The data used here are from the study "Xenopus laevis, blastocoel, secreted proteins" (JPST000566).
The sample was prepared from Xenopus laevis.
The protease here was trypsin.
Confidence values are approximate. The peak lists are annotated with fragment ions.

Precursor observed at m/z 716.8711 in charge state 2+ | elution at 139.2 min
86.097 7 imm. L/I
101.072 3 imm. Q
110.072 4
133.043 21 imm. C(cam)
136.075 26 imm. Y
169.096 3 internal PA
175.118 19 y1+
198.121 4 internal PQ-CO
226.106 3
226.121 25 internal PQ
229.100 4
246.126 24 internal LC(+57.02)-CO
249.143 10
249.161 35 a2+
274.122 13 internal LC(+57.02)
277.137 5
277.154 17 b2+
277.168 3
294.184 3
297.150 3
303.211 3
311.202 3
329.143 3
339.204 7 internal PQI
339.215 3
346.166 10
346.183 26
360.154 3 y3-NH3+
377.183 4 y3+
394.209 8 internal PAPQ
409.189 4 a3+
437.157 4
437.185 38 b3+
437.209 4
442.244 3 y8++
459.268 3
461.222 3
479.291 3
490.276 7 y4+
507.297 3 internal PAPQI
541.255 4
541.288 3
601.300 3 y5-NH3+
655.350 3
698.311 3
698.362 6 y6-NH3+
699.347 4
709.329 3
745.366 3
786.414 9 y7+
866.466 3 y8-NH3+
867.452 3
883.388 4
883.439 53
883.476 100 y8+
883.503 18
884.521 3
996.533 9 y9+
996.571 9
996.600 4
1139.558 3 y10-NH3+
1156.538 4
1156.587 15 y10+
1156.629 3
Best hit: YLC(+57.02)LPAPQISDR
Est. probability: 99%
Alternatives: none found
PTMs: carbamidomethylation on C3
Chemical formula: C63H101N17O19S
Theoretical neutral mass: 1431.7180 Da
Precursor mass error: +6.7 ppm
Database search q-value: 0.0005
Precursor neutral mass: 1431.728 Da